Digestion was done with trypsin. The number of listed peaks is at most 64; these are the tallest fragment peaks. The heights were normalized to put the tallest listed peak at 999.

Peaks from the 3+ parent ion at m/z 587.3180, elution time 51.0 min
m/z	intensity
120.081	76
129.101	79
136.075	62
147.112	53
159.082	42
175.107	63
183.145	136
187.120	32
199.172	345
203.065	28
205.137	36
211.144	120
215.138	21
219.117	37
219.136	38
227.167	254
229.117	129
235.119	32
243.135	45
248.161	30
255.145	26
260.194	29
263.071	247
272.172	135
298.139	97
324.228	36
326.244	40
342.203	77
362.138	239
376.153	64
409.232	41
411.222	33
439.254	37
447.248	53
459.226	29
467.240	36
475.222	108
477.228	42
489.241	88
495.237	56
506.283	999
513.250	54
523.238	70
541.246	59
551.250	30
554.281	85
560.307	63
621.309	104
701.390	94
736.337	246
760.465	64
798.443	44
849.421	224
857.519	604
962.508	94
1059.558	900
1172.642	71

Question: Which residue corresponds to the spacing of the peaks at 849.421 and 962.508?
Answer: Gap: 113.087 | Match: leucine or isoleucine (L/I) | Residue mass: 113.084

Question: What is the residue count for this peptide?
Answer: Its length is 15 residues.

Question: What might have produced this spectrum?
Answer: ILDM(+15.99)VLPLIDDPHPR, very strong

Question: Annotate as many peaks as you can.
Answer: [(272.172, "y2"), (409.232, "y3"), (506.283, "y4"), (621.309, "y5"), (736.337, "y6"), (849.421, "y7"), (962.508, "y8"), (1059.558, "y9"), (1172.642, "y10"), (342.203, "b3"), (489.241, "b4"), (701.390, "b6"), (798.443, "b7"), (255.145, "y2-NH3"), (211.144, "internal LP"), (229.117, "internal LD"), (235.119, "internal PH"), (263.071, "internal DM(+15.99)"), (324.228, "internal LPL"), (362.138, "internal DM(+15.99)V"), (376.153, "internal LDM(+15.99)"), (439.254, "internal PLID"), (475.222, "internal LDM(+15.99)V"), (554.281, "internal PLIDD")]

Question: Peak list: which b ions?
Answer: b3, b4, b6 and b7.

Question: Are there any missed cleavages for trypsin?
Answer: The peptide contains none.

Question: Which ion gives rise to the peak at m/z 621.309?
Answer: The peak at m/z 621.309 belongs to y5, i.e. the last 5 residues (DPHPR), charge 1+.